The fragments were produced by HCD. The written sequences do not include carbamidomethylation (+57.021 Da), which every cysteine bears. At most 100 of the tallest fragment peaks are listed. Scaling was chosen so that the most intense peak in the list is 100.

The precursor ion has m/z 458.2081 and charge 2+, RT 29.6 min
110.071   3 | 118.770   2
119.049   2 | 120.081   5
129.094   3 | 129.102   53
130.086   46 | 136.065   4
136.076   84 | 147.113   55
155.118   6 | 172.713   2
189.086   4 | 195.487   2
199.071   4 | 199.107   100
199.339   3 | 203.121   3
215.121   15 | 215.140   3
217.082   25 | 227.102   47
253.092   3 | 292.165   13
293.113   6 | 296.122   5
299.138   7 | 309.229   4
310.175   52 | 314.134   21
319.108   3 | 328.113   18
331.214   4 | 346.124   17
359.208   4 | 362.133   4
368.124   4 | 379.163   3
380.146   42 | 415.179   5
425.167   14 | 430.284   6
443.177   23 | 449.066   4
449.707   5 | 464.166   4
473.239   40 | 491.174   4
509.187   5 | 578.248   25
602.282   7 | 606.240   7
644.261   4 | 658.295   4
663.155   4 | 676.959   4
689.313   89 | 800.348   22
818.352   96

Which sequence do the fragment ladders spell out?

The neutral mass is 914.402 Da for the 2+ precursor at m/z 458.2081.

The y ions, taken from the C-terminus, build up from water plus a proton (19.018):
y1 147.113: +128.095 = K
y2 310.175: +163.062 = Y
y3 473.239: +163.064 = Y
y4 602.282: +129.043 = E
y5 689.313: +87.031 = S
y6 818.352: +129.039 = E
From the last y ion to the intact peptide (MH+): 97.06 = P

Series: b; read from: N-terminus; start: a proton (1.007):
b2 227.102: +226.095 = a gap that fits E + P (order open)
b3 314.134: +87.032 = S
b4 443.177: +129.043 = E
b5 606.240: +163.063 = Y
Gap between the last b ion and the whole peptide (MH+, less water): 291.16 = a gap that fits K + Y (order open)

The assignment is PESEYYK, and calculation gives its mass as 914.402 Da.

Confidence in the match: almost certain
Peaks accounted for: 147.113 [y1 +K], 310.175 [y2 +Y], 473.239 [y3 +Y], 602.282 [y4 +E], 689.313 [y5 +S], 818.352 [y6 +E], 227.102 [b2 +PE], 314.134 [b3 +S], 443.177 [b4 +E], 606.240 [b5 +Y], 129.102 [y1-H2O], 130.086 [y1-NH3], 292.165 [y2-H2O], 800.348 [y6-H2O], 296.122 [b3-H2O], 425.167 [b4-H2O], 199.107 [a2], 415.179 [a4], 578.248 [a5], 189.086 [int. ES-CO], 199.071 [int. ES-H2O], 217.082 [int. ES], 293.113 [int. EY], 328.113 [int. ESE-H2O], 346.124 [int. ESE], 362.133 [int. SEY-H2O], 380.146 [int. SEY], 509.187 [int. ESEY], 136.076 [imm Y]